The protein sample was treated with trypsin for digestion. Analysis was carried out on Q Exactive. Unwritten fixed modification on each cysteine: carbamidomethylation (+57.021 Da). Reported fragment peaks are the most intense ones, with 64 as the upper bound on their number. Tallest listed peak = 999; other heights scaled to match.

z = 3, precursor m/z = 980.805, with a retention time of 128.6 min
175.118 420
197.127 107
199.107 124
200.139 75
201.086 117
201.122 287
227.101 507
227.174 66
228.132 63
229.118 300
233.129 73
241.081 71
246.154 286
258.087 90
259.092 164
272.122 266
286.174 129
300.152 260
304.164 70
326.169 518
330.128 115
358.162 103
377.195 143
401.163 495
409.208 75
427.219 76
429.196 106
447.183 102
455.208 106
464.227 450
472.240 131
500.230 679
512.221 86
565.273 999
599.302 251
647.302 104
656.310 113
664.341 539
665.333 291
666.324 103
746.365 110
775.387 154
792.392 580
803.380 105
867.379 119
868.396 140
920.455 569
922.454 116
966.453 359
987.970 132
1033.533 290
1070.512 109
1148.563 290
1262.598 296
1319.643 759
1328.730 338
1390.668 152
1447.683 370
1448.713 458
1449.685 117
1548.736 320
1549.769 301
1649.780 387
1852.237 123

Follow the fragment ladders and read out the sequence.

The precursor ion (m/z 980.805, charge 3+) has a neutral mass of 2939.393 Da.

y ladder (C-terminus first), start = water + proton (19.018):
y1 175.118: +156.100 = R
y2 246.154: +71.036 = A
y3 377.195: +131.041 = M
y4 464.227: +87.032 = S
y5 565.273: +101.046 = T
y6 664.341: +99.068 = V
y7 792.392: +128.051 = Q
y8 920.455: +128.063 = Q
y9 1033.533: +113.078 = L/I
y10 1148.563: +115.030 = D
y11 1262.598: +114.035 = N
y? 1390.668: +128.070 = a gap that could be Q, or A + G
y? 1447.683: +57.015 = G
y? 1548.736: +101.053 = T
y? 1649.780: +101.044 = T
What remains between the final y ion and the whole peptide (MH+)? 1290.62 = a stretch of undetermined residues

b series | from N-terminus | start H+ (1.007):
b? 272.122: +271.115 = a gap that could be D + R
b? 401.163: +129.041 = E
b? 500.230: +99.067 = V
b? 599.302: +99.072 = V
b? 746.365: +147.063 = F
b? 803.380: +57.015 = G
b? 966.453: +163.073 = Y

b 966.453 plus y 1649.780 differs from the neutral mass plus two protons by 325.17 = a stretch of undetermined residues

Result: {271.115}EVVFGY{325.17}TTG{128.070}NDLQQVTSMAR, incomplete where a mass is shown. Leu and Ile weigh the same, so both are written L.

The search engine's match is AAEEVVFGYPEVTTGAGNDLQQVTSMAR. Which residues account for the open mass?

271.115: AAE, 271.117 by calculation
325.17: PEV, 325.164 by calculation
128.070: AG, 128.059 by calculation
Calculated mass 2939.397 Da; observed 2939.393 Da.

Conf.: 99%
Ions assigned:
m/z 175.118: y1
m/z 199.107: int. PE-CO
m/z 200.139: int. QV-CO
m/z 201.086: int. AE
m/z 201.122: int. VT
m/z 227.101: int. PE
m/z 228.132: int. QV
m/z 229.118: int. EV
m/z 241.081: int. EE-H2O
m/z 246.154: y2
m/z 259.092: int. EE
m/z 272.122: b3
m/z 304.164: int. VFG
m/z 326.169: int. PEV
m/z 330.128: int. AEE
m/z 377.195: y3
m/z 401.163: b4
m/z 427.219: int. PEVT
m/z 429.196: int. AEEV
m/z 447.183: int. GYPE
m/z 464.227: y4
m/z 472.240: a5
m/z 500.230: b5
m/z 565.273: y5
m/z 599.302: b6
m/z 647.302: y6-NH3
m/z 664.341: y6
m/z 746.365: b7
m/z 792.392: y7
m/z 803.380: b8
m/z 920.455: y8
m/z 966.453: b9
m/z 987.970: y19^2
m/z 1033.533: y9
m/z 1148.563: y10
m/z 1262.598: y11
m/z 1319.643: y12
m/z 1390.668: y13
m/z 1447.683: y14
m/z 1548.736: y15
m/z 1649.780: y16